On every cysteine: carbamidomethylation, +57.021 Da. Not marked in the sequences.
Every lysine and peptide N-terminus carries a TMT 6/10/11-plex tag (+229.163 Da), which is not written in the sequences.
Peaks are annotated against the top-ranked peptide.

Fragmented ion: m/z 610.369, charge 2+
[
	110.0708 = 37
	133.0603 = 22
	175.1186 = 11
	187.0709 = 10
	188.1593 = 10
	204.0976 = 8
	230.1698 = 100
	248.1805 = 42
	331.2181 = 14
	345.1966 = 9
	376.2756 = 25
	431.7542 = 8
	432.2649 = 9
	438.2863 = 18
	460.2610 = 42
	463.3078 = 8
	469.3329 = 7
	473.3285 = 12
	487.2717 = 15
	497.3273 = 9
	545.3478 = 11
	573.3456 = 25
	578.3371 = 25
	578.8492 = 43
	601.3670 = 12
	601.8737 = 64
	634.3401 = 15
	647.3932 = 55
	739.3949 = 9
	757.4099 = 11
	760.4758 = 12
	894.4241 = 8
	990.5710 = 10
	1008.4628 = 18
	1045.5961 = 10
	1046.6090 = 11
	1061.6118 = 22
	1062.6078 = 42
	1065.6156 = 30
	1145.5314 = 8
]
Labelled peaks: 376.2756 y1, 463.3078 y2, 647.3932 y4, 760.4758 y5, 331.2181 b1, 460.2610 b2, 573.3456 b3, 432.2649 a2, 545.3478 a3, 601.3670 p-H2O²⁺, 230.1698 tag ion
Peptide call: TELPSSK (0.98)
PTMs: only the fixed ones | Intensity explained: 37% | Bond coverage: 5 of 6 | Source protein: AHNAK nucleoprotein 2 (Ahnak2, A0A7N9VR94)

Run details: Species listed for the study: Homo sapiens and Mus musculus. Lysis, reduction/alkylation, SP3 trypsin digestion, TMT isobaric labelling, pooling, offline high pH reversed-phase fractionation; nanoLC C18 with DDA on Orbitrap Fusion Lumos, positive mode. Recorded for this sample: method: TMT isobaric labelling, high pH reversed-phase fractionation, nanoLC-MS/MS DDA; fraction: fraction 11. The peptides result from digestion with trypsin. The fragmentation method was HCD.